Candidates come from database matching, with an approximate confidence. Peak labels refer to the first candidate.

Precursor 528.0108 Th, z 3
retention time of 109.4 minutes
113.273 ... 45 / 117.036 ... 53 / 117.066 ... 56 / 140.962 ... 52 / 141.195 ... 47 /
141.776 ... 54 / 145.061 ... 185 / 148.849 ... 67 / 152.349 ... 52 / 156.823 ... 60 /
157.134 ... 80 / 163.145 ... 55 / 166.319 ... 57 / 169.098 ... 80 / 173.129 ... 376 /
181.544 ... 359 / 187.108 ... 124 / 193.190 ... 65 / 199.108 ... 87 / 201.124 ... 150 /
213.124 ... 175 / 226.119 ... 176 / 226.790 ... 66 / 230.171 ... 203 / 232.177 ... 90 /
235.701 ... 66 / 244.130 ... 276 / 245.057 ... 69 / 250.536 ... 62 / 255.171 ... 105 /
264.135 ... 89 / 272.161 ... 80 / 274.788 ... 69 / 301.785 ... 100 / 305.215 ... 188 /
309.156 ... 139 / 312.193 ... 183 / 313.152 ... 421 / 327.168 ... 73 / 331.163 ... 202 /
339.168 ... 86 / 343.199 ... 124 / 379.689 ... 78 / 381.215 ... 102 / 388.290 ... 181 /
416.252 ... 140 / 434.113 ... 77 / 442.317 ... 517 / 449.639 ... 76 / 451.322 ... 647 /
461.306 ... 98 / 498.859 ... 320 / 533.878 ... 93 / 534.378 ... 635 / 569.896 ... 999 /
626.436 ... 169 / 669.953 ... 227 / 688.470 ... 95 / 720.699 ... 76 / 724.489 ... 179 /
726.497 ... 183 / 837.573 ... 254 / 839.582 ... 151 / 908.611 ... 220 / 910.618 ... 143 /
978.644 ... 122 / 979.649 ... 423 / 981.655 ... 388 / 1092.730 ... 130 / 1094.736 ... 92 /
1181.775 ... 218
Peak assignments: a2+ at 117.066; b2+ at 145.061; b3-H2O+ at 226.119; b3+ at 244.130; int. SLA at 272.161; cleaved tag at 305.215; b4-H2O+ at 313.152; b4+ at 331.163; int. SLAA at 343.199; y2++ at 442.317; y1+ at 451.322; y3++ at 498.859; y4++ at 534.378; y5++ at 569.896; y6++ at 626.436; y7++ at 669.953; int. AALK[+304.2071] at 688.470
Ranking:
* SGVSLAALK[+304.2071]K[+304.2071]: secure, 99%
Mass error: -0.3 ppm
Intensity explained: 44%
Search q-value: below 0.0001

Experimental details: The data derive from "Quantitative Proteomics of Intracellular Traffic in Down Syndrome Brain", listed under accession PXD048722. The origin of the sample is Mus musculus. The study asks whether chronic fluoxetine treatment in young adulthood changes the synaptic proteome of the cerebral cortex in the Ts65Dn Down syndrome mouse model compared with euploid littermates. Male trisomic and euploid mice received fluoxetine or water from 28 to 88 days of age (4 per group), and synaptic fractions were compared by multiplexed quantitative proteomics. Recorded for this sample: strain: Ts65Dn x B6C3F1 offspring; material: cerebral cortex synaptic fraction; extract: Triton-insoluble synaptic fraction. The peptides result from digestion with trypsin. The peptides were measured on Orbitrap Fusion.